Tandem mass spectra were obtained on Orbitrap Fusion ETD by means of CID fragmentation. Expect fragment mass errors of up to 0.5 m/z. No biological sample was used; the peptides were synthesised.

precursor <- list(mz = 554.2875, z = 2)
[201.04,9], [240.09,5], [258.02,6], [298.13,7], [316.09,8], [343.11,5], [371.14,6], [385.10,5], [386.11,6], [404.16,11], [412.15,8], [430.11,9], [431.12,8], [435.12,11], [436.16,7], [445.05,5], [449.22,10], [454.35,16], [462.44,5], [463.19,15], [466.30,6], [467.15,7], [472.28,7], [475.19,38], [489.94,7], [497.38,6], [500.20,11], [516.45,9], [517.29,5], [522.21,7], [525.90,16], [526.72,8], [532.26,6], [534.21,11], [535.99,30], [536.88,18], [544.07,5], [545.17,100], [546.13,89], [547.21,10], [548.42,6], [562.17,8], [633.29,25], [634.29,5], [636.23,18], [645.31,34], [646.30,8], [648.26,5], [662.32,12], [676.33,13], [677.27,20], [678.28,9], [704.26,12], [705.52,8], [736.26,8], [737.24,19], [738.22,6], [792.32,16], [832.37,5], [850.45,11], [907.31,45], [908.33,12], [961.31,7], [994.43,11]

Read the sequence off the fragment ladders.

Precursor: m/z 554.2875; charge: 2+; neutral mass: 1106.560 Da.

Here is the y series, read from the C-terminus and starting from water plus a proton (19.018):
y? 404.16: +385.14 = an unread stretch
y? 475.19: +71.03 = A
y? 645.31: +170.12 = possibly A + V, or G + L/I (order not shown)
y? 792.32: +147.01 = F
y? 907.31: +114.99 = D
y? 994.43: +87.12 = S
Subtracting the last y ion from MH+: 113.14 = L/I

b ladder (N-terminus first), start = proton (1.007):
b2 201.04: +200.03 = possibly A + E, or L/I + S, or T + V (order not shown)
b3 316.09: +115.05 = D
b4 463.19: +147.10 = F
b5 562.17: +98.98 = V
b6 633.29: +71.12 = A
b7 704.26: +70.97 = A
b8 832.37: +128.11 = K/Q
b9 961.31: +128.94 = E
End of the b ladder to MH+ - H2O: 128.25 = K/Q

Spectrum assigned to LSDFVAAQEK (calc. 1106.561 Da). These steps cannot tell L from I or K from Q.

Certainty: confident
Explained peaks: b(2) = 201.04 | y(2)-H2O = 258.02 | b(3)-H2O = 298.13 | b(3) = 316.09 | y(3)-H2O = 386.11 | y(3) = 404.16 | a(4) = 435.12 | y(8)++ = 454.35 | b(4) = 463.19 | y(4) = 475.19 | a(5) = 534.21 | precursor-H2O++ = 545.17 | b(5) = 562.17 | b(6) = 633.29 | b(6) isotope = 634.29 | y(6) = 645.31 | y(6) isotope = 646.30 | a(7) = 676.33 | b(7) = 704.26 | y(7) = 792.32 | b(8) = 832.37 | y(8) = 907.31 | y(8) isotope = 908.33 | b(9) = 961.31 | y(9) = 994.43